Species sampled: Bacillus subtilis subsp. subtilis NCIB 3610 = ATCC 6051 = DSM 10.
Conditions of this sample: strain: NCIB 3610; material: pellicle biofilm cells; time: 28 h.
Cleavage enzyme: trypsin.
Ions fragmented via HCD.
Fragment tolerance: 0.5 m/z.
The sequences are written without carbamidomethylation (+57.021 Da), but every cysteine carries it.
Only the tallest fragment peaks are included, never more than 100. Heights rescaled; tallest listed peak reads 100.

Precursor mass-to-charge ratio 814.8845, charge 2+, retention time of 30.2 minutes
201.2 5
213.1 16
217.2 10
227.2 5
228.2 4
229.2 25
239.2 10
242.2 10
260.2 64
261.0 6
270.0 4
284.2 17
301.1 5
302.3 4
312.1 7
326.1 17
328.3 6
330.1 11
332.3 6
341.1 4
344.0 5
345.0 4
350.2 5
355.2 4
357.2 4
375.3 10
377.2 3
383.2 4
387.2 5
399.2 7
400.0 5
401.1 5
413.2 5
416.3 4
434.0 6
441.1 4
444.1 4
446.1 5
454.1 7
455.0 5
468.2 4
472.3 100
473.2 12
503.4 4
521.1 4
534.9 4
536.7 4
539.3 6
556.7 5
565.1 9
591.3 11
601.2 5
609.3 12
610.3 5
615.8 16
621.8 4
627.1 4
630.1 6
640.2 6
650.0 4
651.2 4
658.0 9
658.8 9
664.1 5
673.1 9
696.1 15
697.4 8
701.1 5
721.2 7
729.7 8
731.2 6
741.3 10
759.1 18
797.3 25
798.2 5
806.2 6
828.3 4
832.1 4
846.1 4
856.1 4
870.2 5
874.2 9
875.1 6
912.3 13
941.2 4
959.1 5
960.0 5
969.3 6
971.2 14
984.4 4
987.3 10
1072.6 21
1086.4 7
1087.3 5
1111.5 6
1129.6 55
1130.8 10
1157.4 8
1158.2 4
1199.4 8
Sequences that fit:
- AVLDTGCDTSHPDLK | secure
Chemical formula: C67H109N19O26S | Calculated mass: 1627.7512 Da | Error: +2.0 ppm | Explained intensity: 46% | Bond coverage: 11 of 14 | Taxon: Bacillus subtilis | Peptide ends: one end was not made by the enzyme | Stretches of unproven order: A1-L3, L14-K15
Peaks accounted for:
y(2)-H2O: 242.2
y(2): 260.2
b(3): 284.2
y(3)-H2O: 357.2
y(3): 375.3
y(4): 472.3
y(4) 13C: 473.2
b(6)-H2O: 539.3
y(5)-H2O: 591.3
y(5): 609.3
y(5) 13C: 610.3
y(11)++: 615.8
y(6): 696.1
y(7): 797.3
y(7) 13C: 798.2
y(8): 912.3
y(9): 1072.6
y(10)-H2O: 1111.5
y(10): 1129.6
y(10) 13C: 1130.8
b(11): 1157.4
b(11) 13C: 1158.2